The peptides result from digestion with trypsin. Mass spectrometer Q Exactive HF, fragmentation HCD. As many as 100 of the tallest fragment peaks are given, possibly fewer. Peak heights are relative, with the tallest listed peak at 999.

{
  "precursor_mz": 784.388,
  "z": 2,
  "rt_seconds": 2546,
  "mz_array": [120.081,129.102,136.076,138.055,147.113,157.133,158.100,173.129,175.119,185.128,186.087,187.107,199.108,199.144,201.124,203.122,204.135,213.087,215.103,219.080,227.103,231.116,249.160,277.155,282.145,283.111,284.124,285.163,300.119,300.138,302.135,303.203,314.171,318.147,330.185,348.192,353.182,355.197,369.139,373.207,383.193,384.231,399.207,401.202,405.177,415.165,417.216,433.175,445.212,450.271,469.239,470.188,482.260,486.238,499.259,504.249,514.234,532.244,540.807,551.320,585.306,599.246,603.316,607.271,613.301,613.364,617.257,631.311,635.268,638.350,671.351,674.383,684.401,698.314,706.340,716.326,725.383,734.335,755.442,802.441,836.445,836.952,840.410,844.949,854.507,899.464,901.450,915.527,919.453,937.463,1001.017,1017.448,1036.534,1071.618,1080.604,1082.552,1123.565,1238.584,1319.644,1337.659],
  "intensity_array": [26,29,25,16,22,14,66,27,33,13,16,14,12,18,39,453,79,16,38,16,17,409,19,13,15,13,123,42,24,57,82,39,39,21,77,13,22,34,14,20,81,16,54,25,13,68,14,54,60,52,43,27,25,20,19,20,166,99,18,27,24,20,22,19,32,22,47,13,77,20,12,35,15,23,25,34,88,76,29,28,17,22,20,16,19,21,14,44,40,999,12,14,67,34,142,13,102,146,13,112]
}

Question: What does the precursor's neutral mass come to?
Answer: From (m/z − 1.00728) × 2 we get 1566.761 Da.

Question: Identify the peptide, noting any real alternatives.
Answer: MVVDSVPDSSTFVGK 99%

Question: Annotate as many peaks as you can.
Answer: 147.113 is y1 +K, 204.135 is y2 +G, 303.203 is y3 +V, 450.271 is y4 +F, 551.320 is y5 +T, 638.350 is y6 +S, 725.383 is y7 +S, 840.410 is y8 +D, 937.463 is y9 +P, 469.239 is y9++, 1036.534 is y10 +V, 1123.565 is y11 +S, 1238.584 is y12 +D, 1337.659 is y13 +V, 231.116 is b2 +MV, 330.185 is b3 +V, 445.212 is b4 +D, 532.244 is b5 +S, 631.311 is b6 +V, 1017.448 is b10, 129.102 is y1-H2O, 187.107 is y2-NH3, 919.453 is y9-H2O, 1319.644 is y13-H2O, 514.234 is b5-H2O, 613.301 is b6-H2O, 203.122 is a2, 417.216 is a4, 504.249 is a5, 603.316 is a6, 199.144 is internal VV, 213.087 is internal PD, 215.103 is internal VD, 284.124 is internal VDS-H2O, 300.119 is internal PDS, 302.135 is internal VDS, 314.171 is internal VVD, 348.192 is internal TFV, 401.202 is internal VVDS, 635.268 is internal PDSSTF, 120.081 is imm. F

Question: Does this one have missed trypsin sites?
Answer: None were missed.